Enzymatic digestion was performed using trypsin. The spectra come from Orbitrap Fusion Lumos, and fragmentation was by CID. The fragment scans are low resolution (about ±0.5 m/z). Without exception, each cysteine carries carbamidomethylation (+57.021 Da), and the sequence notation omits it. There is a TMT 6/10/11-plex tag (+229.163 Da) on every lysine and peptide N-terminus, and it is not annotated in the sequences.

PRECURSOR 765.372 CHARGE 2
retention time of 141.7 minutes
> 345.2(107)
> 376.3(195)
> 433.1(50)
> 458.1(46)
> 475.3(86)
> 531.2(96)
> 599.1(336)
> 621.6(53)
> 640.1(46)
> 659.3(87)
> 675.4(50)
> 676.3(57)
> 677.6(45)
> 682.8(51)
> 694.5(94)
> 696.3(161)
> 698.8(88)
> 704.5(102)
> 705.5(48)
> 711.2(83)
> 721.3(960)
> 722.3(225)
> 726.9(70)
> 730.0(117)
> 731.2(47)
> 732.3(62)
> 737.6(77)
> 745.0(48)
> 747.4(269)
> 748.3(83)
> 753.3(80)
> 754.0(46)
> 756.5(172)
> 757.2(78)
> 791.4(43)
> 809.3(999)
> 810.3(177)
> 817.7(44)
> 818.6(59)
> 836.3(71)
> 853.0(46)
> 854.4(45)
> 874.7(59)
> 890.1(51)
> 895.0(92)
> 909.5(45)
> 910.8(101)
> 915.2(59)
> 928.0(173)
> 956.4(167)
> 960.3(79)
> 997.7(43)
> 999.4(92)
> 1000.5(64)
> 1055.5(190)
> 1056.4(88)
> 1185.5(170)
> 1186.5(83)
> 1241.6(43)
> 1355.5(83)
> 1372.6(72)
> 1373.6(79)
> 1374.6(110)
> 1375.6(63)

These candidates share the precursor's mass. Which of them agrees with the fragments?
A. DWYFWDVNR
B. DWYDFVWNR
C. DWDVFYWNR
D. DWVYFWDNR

DWYDFVWNR, candidate B. The b and y ions that match come to 8 for A, 13 for B, 9 for C and 7 for D.

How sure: 0.99
Explained peaks:
| m/z | ion |
|---|---|
| 345.2 | b1 |
| 475.3 | y3 |
| 531.2 | b2 |
| 676.3 | b3-H2O |
| 694.5 | b3 |
| 721.3 | y5 |
| 722.3 | y5 iso1 |
| 756.5 | parent-H2O^2+ |
| 791.4 | b4-H2O |
| 809.3 | b4 |
| 810.3 | b4 iso1 |
| 836.3 | y6 |
| 956.4 | b5 |
| 999.4 | y7 |
| 1000.5 | y7 iso1 |
| 1055.5 | b6 |
| 1056.4 | b6 iso1 |
| 1185.5 | y8 |
| 1186.5 | y8 iso1 |
| 1241.6 | b7 |
| 1355.5 | b8 |